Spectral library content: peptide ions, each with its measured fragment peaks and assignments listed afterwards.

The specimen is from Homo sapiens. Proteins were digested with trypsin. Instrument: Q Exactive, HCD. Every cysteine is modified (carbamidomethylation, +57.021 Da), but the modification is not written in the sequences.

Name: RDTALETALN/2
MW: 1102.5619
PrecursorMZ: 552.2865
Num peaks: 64
110.071 12
112.087 4 immonium R-17
120.080 4
129.102 13
130.086 9
130.097 8
133.060 100 y1
136.075 29
145.097 3 TA-28 internal
147.112 13
157.133 6 AL-28 internal
173.091 4 TA internal
174.135 3
175.118 5
185.128 4 AL internal
195.076 4
213.086 6
225.845 3
229.117 10 y2-17
235.143 5
246.144 27 y2
255.108 3 b2-17
260.196 3
272.134 3 b2
385.193 15 b7-18(2+)
394.199 9 b7(2+)
416.219 3
418.229 4 y4
420.712 38 b8-18(2+)
429.718 15 b8(2+)
444.218 15 b4
486.258 7 b9(2+)
490.262 4
512.280 4
521.791 3
522.291 3
529.308 9 a5
540.280 3 b5-17
542.805 3
543.286 3 precursor-18(2+)
543.778 3 precursor-17(2+)
554.303 18
557.302 24 b5
641.323 4
642.350 3
658.350 8 a6
669.311 4 b6-17
686.344 30 b6
715.371 3
742.376 3
743.372 9
759.395 8 a7
769.380 24 b7-18
786.402 5
787.392 23 b7
813.415 3
814.412 6
830.433 29 a8
839.387 6
840.406 7
842.439 4
858.428 83 b8
943.518 14 a9
971.511 43 b9
Confidence: confident, 99%

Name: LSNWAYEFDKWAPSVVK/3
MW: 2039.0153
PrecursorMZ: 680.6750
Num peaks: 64
110.071 47
120.080 90 immonium F
127.086 28
129.102 85 y1-18
130.065 31
130.086 20 y1-17
136.075 63 immonium Y
147.112 42 y1
155.080 19
158.092 11
159.091 55 immonium W
169.134 10
173.128 39 y3(2+)
175.118 48
183.111 15 b2-18
191.084 54
199.179 18
201.122 47 b2
202.081 15
207.111 13
219.079 57
221.126 27
225.851 25
226.117 18
227.174 14
233.163 11
249.122 11
254.150 23
273.133 15
293.110 12
301.127 13
315.165 14 b3
318.147 54
330.178 12
529.336 23 y5
564.350 12
614.304 10
660.025 22
660.361 30
674.999 35 precursor-17(3+)
692.397 11
734.870 16 y12(2+)
735.370 24 y12(2+) 13C
738.901 20
770.395 38 y13(2+)
786.435 12 y7
792.443 15
812.441 32
820.468 24
862.965 82
863.461 100
863.950 38
864.437 20
873.466 10
912.499 41
920.449 32 y15(2+)
920.951 41 y15(2+) 13C
933.539 18
948.514 13
963.976 30 y16(2+)
969.457 12
1004.573 16
1105.614 15
1363.705 15
Confidence: confident, 99%

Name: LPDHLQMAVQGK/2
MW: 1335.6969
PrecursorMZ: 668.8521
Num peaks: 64
110.071 100 immonium H
129.102 49 y1-18
130.086 25 y1-17
131.117 49
136.075 36
147.112 24 y1
156.076 9
158.091 10
175.118 35
178.133 14
183.124 16
186.123 11 y2-18
200.138 18
204.133 45 y2
211.118 19
223.154 11
225.097 10
225.123 18
228.133 13
242.149 70
251.149 12
253.092 14
314.181 17 y3-18
315.164 30 y3-17
332.192 17 y3
350.145 19 PDH internal
370.206 18
435.233 10 a4
440.232 13
463.229 20 b4
506.273 12 y9(2+)
550.299 10
565.253 10
576.313 11 b5
591.285 10 PDHLQ internal
612.312 21 y11(2+)
624.301 12
646.791 12
660.347 12
662.327 21
662.658 15
670.655 14
670.845 17
671.358 10
693.312 16
702.307 10
704.372 11 b6
710.310 10
710.821 17
761.397 12 y7
766.861 21
767.361 46
793.366 11
806.398 10
807.402 11
816.396 15
816.894 36
871.922 13
872.413 25
874.472 13 y8
880.431 25
880.925 100
906.445 15 b8
1005.510 12 b9
Confidence: confident, 99%